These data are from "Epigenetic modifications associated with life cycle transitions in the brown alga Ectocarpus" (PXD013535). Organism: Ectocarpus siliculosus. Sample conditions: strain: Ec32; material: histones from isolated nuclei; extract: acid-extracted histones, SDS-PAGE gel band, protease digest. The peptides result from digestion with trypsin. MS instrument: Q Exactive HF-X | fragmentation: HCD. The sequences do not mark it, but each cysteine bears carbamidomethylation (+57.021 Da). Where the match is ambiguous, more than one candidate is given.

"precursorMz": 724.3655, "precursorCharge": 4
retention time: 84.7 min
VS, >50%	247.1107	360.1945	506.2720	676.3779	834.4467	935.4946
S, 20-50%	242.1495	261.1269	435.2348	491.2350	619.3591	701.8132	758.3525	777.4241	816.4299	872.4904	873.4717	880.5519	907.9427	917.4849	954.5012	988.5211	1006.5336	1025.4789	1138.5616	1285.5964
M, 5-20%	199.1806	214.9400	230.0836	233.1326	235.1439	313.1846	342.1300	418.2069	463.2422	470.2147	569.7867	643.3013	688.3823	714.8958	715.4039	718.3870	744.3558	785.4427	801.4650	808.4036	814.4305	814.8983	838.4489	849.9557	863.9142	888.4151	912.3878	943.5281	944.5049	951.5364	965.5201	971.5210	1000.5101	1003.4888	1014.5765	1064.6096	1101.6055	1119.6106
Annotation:
435.2348 → y3
506.2720 → y4
619.3591 → y5
676.3779 → y6
777.4241 → y7
834.4467 → y8
935.4946 → y9
1006.5336 → y10
1119.6106 → y11
247.1107 → b2
360.1945 → b3
491.2350 → b4
701.8132 → b12^2
758.3525 → b13^2
814.8983 → b14^2
888.4151 → b15^2
418.2069 → y3-NH3
816.4299 → y8-H2O
917.4849 → y9-H2O
988.5211 → y10-H2O
1101.6055 → y11-H2O
463.2422 → a4
233.1326 → internal-M(ox)L-CO
242.1495 → internal-GIA
261.1269 → internal-M(ox)L
342.1300 → internal-PED
Best hit: VM(ox)LMPEDKPETDLIM(ox)IATGTGIAPYR
Chance of being right: 99%
Formula: C126H208N30O41S3 | Mass error: +1.8 ppm | Explained intensity: 62% | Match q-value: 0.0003 | Organism: Ectocarpus siliculosus | Precursor neutral mass: 2893.433 Da | Residues whose order the peaks leave open: V1-M2, P5-D12, P24-R26